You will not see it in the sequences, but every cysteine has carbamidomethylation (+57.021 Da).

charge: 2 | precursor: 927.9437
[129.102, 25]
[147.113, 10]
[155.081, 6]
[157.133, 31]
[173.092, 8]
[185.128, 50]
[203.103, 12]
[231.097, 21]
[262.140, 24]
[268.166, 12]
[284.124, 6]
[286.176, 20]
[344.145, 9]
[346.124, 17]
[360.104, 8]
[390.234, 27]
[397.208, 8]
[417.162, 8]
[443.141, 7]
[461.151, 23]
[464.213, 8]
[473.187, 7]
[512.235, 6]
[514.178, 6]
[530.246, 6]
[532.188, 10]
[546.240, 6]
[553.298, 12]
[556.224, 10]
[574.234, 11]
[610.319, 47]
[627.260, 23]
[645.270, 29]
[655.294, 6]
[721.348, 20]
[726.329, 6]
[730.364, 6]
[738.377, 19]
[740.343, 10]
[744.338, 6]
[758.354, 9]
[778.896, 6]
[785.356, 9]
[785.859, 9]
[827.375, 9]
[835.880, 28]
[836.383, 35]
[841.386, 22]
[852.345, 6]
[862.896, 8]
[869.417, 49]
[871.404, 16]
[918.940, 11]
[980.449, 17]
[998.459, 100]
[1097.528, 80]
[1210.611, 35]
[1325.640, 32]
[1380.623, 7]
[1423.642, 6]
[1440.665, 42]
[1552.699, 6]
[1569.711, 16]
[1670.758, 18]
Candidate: IATEDDLVEMQGYKDK
Confidence: secure
Molecular formula: C79H127N19O30S | Precursor mass error: +0.6 ppm | Cleavages seen: 15 of 15 | Observed mass: 1853.873 Da | Residues whose order the peaks leave open: none
Peaks accounted for:
[129.102, 25] = y1-H2O
[147.113, 10] = y1
[155.081, 6] = int AT-H2O
[157.133, 31] = a2
[173.092, 8] = int AT
[185.128, 50] = b2
[203.103, 12] = int TE-CO
[231.097, 21] = int TE
[262.140, 24] = y2
[268.166, 12] = b3-H2O
[284.124, 6] = unknown
[286.176, 20] = b3
[344.145, 9] = int DDL
[346.124, 17] = int TED
[360.104, 8] = int EDD
[390.234, 27] = y3
[397.208, 8] = b4-H2O
[417.162, 8] = int ATED
[443.141, 7] = unknown
[461.151, 23] = int TEDD
[464.213, 8] = int GYKD
[473.187, 7] = int EDDL
[512.235, 6] = b5-H2O
[514.178, 6] = unknown
[530.246, 6] = b5
[532.188, 10] = unknown
[546.240, 6] = unknown
[553.298, 12] = y4
[556.224, 10] = unknown
[574.234, 11] = unknown
[610.319, 47] = y5
[627.260, 23] = b6-H2O
[645.270, 29] = b6
[655.294, 6] = unknown
[721.348, 20] = y6-NH3
[726.329, 6] = unknown
[730.364, 6] = a7
[738.377, 19] = y6
[740.343, 10] = b7-H2O
[744.338, 6] = unknown
[758.354, 9] = b7
[778.896, 6] = unknown
[785.356, 9] = y13++
[785.859, 9] = y13++ 13C
[827.375, 9] = y14-NH3++
[835.880, 28] = y14++
[836.383, 35] = y14++ 13C
[841.386, 22] = unknown
[852.345, 6] = unknown
[862.896, 8] = unknown
[869.417, 49] = y7
[871.404, 16] = y15++
[918.940, 11] = p-H2O++
[980.449, 17] = y8-H2O
[998.459, 100] = y8
[1097.528, 80] = y9
[1210.611, 35] = y10
[1325.640, 32] = y11
[1380.623, 7] = unknown
[1423.642, 6] = y12-NH3
[1440.665, 42] = y12
[1552.699, 6] = unknown
[1569.711, 16] = y13
[1670.758, 18] = y14

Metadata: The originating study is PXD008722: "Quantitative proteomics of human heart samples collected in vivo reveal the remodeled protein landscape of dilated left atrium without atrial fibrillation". The sample analysed here came from Homo sapiens. Recorded for this sample: material: right atrium biopsy; clinical group: mitral valve regurgitation; fraction: 7. Digestion enzyme: trypsin. Acquired on Q Exactive with HCD.